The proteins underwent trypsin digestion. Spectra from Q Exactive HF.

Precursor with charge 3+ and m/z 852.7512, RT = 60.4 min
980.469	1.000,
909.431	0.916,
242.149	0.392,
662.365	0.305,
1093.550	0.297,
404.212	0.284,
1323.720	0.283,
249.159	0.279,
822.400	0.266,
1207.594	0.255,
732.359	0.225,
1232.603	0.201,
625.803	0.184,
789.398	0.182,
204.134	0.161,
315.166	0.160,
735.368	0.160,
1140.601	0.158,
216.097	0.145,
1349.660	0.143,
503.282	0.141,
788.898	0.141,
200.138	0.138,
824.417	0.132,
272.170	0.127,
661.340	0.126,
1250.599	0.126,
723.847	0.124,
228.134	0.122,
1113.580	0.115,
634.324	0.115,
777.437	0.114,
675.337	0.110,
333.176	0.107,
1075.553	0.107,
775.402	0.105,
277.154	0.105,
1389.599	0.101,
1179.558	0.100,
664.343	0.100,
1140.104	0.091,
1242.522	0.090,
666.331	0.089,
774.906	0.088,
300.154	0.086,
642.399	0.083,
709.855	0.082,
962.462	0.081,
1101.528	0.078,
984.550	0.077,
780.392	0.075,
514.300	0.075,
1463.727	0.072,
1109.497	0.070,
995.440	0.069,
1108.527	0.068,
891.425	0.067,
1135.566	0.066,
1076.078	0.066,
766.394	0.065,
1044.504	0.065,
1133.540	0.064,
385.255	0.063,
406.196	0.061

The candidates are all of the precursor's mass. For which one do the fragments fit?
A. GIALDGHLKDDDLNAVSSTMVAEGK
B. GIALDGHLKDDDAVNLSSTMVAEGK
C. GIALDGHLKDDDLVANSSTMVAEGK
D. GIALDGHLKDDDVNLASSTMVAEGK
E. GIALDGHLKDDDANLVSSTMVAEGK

GIALDGHLKDDDVNLASSTMVAEGK, labeled D. Ion matches (b and y): 16 for A, 16 for B, 16 for C, 22 for D and 16 for E.

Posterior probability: 90%
Peak assignments: 980.469 is y10, 909.431 is y9, 242.149 is b3, 1093.550 is y11, 404.212 is y4, 822.400 is y8, 1207.594 is y12, 732.359 is b14++, 625.803 is b12++, 789.398 is b15++ iso1, 204.134 is y2, 315.166 is y3-H2O, 735.368 is y7, 1349.660 is b13, 503.282 is y5, 788.898 is b15++, 200.138 is NL-CO internal, 824.417 is b16++, 1250.599 is b12, 723.847 is b14-NH3++, 228.134 is NL internal, 634.324 is y6, 675.337 is b13++, 333.176 is y3, 1075.553 is y11-H2O, 664.343 is b7, 666.331 is b13-H2O++, 300.154 is ALD internal, 962.462 is y10-H2O, 1101.528 is y21++, 780.392 is b15-NH3++, 891.425 is y9-H2O, 1135.566 is b11